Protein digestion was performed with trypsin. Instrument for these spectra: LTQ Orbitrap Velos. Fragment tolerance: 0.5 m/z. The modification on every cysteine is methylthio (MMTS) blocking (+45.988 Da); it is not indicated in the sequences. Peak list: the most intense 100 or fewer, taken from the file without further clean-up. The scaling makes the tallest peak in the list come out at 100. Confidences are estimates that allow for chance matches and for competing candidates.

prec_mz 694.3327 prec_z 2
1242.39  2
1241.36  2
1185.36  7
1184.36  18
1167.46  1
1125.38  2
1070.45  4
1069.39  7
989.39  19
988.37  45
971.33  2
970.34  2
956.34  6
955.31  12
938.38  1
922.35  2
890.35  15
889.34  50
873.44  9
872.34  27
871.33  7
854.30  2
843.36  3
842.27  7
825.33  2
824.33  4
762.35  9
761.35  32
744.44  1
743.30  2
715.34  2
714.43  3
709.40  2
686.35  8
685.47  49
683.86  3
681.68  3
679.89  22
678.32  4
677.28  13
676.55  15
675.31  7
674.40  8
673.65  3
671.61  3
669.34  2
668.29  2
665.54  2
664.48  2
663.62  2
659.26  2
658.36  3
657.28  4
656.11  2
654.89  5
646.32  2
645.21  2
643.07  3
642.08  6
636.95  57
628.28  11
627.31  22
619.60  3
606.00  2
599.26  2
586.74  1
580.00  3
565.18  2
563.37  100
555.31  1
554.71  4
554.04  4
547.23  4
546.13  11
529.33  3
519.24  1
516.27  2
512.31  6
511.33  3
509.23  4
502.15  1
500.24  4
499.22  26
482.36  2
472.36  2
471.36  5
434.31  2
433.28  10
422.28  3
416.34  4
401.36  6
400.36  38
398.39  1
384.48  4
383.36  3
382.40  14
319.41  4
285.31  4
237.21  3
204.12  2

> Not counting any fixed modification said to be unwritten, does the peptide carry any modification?
Modifications to report: none.

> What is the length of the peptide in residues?
Residue count: 12.

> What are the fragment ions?
204.12 is y2 +GK, 433.28 is y4 +ND, 546.13 is y5 +I, 674.40 is y6 +Q, 761.35 is y7 +S, 889.34 is y8 +Q, 988.37 is y9 +V, 563.37 is y10++ +H, 636.95 is y11++ +F, 400.36 is b3 +DFH, 499.22 is b4 +V, 627.31 is b5 +Q, 714.43 is b6 +S, 842.27 is b7 +Q, 955.31 is b8 +I, 1069.39 is b9 +N, 1184.36 is b10 +D, 529.33 is y5-NH3, 657.28 is y6-NH3, 871.33 is y8-H2O, 872.34 is y8-NH3, 824.33 is b7-H2O, 471.36 is a4, 599.26 is a5, 685.47 is p-H2O++, 401.36 is b3 isotope, 434.31 is y4 isotope, 500.24 is b4 isotope, 547.23 is y5 isotope, 628.28 is b5 isotope, 715.34 is b6 isotope, 762.35 is y7 isotope, 843.36 is b7 isotope, 873.44 is y8-NH3 isotope, 890.35 is y8 isotope, 956.34 is b8 isotope, 989.39 is y9 isotope, 1070.45 is b9 isotope, 1185.36 is b10 isotope

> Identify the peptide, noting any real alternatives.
{"DFHVQSQINDGK": "near certain"}

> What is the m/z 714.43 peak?
The peak at m/z 714.43 is b6: the first 6 residues (DFHVQS), charge 1+.

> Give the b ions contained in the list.
b3, b4, b5, b6, b7, b8, b9 and b10.

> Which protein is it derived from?
Voltage-dependent anion-selective channel (BEMITA_LOCUS10829, A0A9P0G139), residues 184 to 195.

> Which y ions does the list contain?
y2, y4, y5, y6, y7, y8, y9, y10 and y11.